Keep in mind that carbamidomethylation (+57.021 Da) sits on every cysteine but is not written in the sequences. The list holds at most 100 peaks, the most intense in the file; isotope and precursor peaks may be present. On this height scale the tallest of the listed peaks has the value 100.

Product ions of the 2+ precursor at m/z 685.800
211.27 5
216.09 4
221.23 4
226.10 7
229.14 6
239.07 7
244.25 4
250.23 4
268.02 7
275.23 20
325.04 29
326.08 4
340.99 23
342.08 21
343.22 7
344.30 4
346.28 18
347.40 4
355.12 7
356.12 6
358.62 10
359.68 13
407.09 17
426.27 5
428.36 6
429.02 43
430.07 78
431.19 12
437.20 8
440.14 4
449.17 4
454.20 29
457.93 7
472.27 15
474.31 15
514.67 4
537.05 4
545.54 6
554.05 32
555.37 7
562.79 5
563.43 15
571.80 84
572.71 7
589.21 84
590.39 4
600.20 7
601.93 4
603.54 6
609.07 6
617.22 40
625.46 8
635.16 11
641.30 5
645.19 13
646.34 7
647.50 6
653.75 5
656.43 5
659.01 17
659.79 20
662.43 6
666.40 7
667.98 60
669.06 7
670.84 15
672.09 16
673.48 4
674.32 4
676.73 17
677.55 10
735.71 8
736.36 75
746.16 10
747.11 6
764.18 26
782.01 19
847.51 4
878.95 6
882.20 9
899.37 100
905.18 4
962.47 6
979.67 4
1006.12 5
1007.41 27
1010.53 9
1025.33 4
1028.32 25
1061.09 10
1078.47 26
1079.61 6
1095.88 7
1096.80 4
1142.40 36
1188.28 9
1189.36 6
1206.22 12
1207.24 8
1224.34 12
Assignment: EVNEYM(ox)DQAQK, 0.99
Share of listed intensity explained: 47%
Backbone bonds with an ion: 9 of 10
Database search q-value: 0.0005
Observed mass: 1369.585 Da
Stretches of unproven order: E1-V2
Interpreted peaks: 229.14 b2, 275.23 y2, 325.04 b3-H2O, 346.28 y3, 454.20 b4-H2O, 472.27 b4, 474.31 y4, 571.80 y9++, 589.21 y5, 590.39 y5 iso1, 617.22 b5-H2O, 635.16 b5, 676.73 precursor-H2O++, 736.36 y6, 764.18 b6-H2O, 899.37 y7, 1007.41 b8-H2O, 1025.33 b8, 1028.32 y8, 1078.47 b9-H2O, 1079.61 b9-H2O iso1, 1142.40 y9, 1224.34 b10

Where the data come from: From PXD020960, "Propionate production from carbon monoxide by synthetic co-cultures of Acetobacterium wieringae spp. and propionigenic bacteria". Species in the dataset: Acetobacterium wieringae and Anaerotignum neopropionicum DSM 3847. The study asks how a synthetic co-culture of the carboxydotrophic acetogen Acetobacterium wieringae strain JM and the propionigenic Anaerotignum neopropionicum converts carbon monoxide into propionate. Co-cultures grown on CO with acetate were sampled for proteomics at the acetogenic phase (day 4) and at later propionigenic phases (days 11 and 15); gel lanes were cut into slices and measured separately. The sample: strain: Acetobacterium wieringae strain JM + Anaerotignum neopropionicum DSM 3847; material: cell pellet; treatment: carbon monoxide with 20 mM acetate; medium: basal medium with 1 mM formate, 0.1 g/L yeast extract, 20 mM acetate, CO/N2/CO2 (50:30:20) headspace; time: day 15; extract: SDS lysate, in-gel trypsin digest; fraction: gel slice 3. Digestion of the proteins employed trypsin. Fragmentation: CID; instrument: LTQ Orbitrap. Fragment masses are of low resolution, good to about 0.5 m/z.